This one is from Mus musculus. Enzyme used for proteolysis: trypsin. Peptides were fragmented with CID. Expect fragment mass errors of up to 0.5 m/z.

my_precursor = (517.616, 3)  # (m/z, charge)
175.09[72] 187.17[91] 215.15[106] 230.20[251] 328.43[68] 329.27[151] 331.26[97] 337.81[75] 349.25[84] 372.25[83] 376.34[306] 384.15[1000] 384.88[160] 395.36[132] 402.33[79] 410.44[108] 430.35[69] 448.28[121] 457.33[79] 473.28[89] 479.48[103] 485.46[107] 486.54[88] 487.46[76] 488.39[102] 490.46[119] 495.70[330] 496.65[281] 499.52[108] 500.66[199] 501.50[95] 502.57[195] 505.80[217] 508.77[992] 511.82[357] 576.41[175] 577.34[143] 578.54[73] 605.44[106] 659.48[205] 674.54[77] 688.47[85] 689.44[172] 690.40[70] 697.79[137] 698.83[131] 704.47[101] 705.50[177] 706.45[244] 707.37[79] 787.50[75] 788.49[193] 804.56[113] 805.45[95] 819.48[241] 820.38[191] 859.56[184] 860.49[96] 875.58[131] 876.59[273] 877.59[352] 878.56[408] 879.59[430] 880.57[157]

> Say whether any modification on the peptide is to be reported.
Yes, modified as follows: a TMT 6/10/11-plex tag on K3.

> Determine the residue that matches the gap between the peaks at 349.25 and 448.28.
A gap of 99.03 fits valine (V), residue mass 99.07.

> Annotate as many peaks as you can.
349.25 y3 | 448.28 y4 | 576.41 y5 | 689.44 y6 | 877.59 y8 | 502.57 b3 | 674.54 b5 | 337.81 b5++ | 331.26 y3-H2O | 485.46 b3-NH3 | 511.82 precursor-H2O+++ | 690.40 y6 isotope

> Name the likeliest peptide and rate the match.
1. SGK[+229.1629]GDSTLQVSSR, near certain

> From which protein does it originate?
Protein LYRIC (Mtdh, Q80WJ7), residues 261 to 273.